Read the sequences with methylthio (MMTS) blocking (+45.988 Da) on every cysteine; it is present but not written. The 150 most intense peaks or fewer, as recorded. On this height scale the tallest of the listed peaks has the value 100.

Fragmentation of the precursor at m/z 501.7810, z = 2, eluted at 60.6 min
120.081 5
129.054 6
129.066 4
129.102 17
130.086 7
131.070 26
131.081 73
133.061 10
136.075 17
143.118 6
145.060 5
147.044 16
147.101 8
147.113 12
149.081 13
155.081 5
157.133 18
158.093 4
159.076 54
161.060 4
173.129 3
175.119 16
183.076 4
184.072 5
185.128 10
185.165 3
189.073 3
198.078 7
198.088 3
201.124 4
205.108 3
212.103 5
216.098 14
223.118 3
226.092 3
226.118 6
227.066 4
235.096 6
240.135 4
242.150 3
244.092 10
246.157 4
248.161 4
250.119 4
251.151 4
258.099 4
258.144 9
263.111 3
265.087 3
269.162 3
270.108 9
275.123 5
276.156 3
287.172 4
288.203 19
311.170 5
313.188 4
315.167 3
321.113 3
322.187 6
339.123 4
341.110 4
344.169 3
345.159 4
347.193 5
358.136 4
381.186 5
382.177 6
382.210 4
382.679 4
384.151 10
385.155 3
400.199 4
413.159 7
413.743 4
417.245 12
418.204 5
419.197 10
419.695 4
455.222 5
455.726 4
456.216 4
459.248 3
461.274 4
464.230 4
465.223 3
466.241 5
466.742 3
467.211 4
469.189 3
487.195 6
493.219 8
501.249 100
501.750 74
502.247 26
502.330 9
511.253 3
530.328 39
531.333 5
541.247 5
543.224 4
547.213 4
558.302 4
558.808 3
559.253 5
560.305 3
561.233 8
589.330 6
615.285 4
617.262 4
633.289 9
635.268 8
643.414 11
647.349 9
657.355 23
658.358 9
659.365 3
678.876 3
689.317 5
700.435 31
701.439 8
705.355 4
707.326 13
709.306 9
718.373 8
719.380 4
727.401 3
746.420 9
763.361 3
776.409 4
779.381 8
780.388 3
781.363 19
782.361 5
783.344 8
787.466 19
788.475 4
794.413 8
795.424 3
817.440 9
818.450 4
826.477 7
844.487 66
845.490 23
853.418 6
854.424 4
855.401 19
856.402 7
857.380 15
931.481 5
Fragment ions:
ion	m/z
y1+ +R	175.119
y2+ +L	288.203
y3+ +E	417.245
y4+ +I	530.328
y5+ +I	643.414
y6+ +G	700.435
y7+ +S	787.466
y8+ +G	844.487
b2+ +SA	159.076
b3+ +G	216.098
y1-NH3+	158.093
y8-H2O+	826.477
y8-H2O++	413.743
b3-H2O+	198.088
b6-H2O+	455.222
a2+	131.081
internal SGI-H2O	240.135
internal SGI	258.144
internal GSGI	315.167
y4+ isotope	531.333
y6+ isotope	701.439
y7+ isotope	788.475
y8+ isotope	845.490
Match: SAGSGIIELR - near certain
Molecular formula: C42H75N13O15; Precursor error: -3.1 ppm; Share of listed intensity explained: 31%; Organism: Marchantia polymorpha; Order not shown by the fragments: S1-A2

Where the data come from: Taxonomy: Marchantia polymorpha. The peptides result from digestion with trypsin. Recorded with HCD fragmentation (instrument: Orbitrap Exploris 480).